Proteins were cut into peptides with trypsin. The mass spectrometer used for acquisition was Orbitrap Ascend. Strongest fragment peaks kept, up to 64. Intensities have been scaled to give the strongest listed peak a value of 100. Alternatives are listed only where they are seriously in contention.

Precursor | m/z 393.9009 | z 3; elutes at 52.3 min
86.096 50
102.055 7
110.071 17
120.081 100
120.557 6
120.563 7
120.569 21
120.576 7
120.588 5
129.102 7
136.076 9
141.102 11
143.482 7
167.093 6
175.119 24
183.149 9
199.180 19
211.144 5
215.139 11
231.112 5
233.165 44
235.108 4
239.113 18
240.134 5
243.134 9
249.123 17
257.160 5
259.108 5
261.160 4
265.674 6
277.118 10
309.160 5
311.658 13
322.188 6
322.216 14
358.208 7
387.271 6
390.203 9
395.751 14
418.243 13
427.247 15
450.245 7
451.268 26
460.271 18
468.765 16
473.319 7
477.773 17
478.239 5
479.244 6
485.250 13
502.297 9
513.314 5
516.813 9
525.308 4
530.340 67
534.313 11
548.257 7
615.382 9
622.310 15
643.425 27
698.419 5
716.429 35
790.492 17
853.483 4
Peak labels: 175.119 y1 +R, 473.319 y4 +GLK, 530.340 y5 +G, 265.674 y5++, 643.425 y6 +I, 322.216 y6++, 790.492 y7 +F, 395.751 y7++, 460.271 y8++ +E, 516.813 y9++ +L, 261.160 b2 +FL, 390.203 b3 +E, 513.314 y5-NH3, 257.160 y5-NH3++, 451.268 y8-H2O++, 233.165 a2, 215.139 LE-CO internal, 243.134 LE internal, 249.123 EF-CO internal, 259.108 EF-H2O internal, 277.118 EF internal, 86.096 imm L/I, 102.055 imm E, 120.081 imm F
Hits:
1. FLEFIGGLKR - 99%
Mods: none
Elemental formula: C57H90N14O13
Theoretical neutral mass: 1178.6812 Da
Cleavages seen: 7 of 9
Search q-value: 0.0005